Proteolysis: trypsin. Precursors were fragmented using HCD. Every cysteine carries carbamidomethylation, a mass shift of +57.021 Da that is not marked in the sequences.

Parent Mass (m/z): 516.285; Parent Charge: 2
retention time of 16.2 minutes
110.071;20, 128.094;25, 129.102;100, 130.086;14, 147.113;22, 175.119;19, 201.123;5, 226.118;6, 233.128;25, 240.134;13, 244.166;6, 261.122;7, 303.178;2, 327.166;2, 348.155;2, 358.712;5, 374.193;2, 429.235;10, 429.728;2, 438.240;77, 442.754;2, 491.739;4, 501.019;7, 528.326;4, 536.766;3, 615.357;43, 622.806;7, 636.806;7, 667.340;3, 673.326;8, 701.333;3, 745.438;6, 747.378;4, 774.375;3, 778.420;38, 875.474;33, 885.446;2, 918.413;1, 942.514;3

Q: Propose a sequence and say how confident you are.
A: GVPYSQRPK (almost certain)

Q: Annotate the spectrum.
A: 147.11 y1, 244.17 y2, 528.33 y4, 615.36 y5, 778.42 y6, 875.47 y7, 438.24 y7 2+, 130.09 y1-NH3, 429.24 y7-H2O 2+, 429.73 y7-NH3 2+, 129.10 a2, 233.13 int. PY-CO, 261.12 int. PY, 348.16 int. PYS

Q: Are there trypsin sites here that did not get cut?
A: None present.

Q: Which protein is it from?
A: Plexin-A1 (PLXNA1, Q9UIW2), residues 1542 to 1550.